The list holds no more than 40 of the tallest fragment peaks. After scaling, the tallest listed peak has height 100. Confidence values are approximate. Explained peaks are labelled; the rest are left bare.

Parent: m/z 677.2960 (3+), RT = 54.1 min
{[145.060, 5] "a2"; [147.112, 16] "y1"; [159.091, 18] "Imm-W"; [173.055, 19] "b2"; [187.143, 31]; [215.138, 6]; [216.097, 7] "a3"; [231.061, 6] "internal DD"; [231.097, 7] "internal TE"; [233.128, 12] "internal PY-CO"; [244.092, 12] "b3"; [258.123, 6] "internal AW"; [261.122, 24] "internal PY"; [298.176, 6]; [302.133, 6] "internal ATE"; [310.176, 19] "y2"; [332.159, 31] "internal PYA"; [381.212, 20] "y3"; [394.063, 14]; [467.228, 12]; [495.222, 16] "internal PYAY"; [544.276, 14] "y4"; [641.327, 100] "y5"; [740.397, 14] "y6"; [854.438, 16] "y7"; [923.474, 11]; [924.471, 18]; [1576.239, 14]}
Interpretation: DGATEAWDDSQNVPYAYK 99%
Chemical formula: C89H124N22O33
Precursor mass error: -1.9 ppm
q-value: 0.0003
Protein match: Acidic mammalian chitinase (CHIA, Q95M17)
Measured neutral mass: 2028.866 Da
Order taken from the database: D1-G2, T4-Q11

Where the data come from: The material is from Bos taurus. The study asks how infection with the parasite Theileria annulata changes the protein cargo of extracellular vesicles released by host cells. EV were isolated from a bovine lymphosarcoma cell line (BL20) and the same line infected in vitro with T. annulata (TBL20), with six biological replicates each, and compared by label-free proteomics. Cells incubated 12 h in RPMI with 20% EV-depleted FCS; EV isolated from supernatant by ultracentrifugation, trypsin-digested; nanoLC-MS/MS on Q Exactive HF with Ultimate 3000; label-free quantification in Progenesis QI, Mascot search. Proteins were subjected to digestion with trypsin.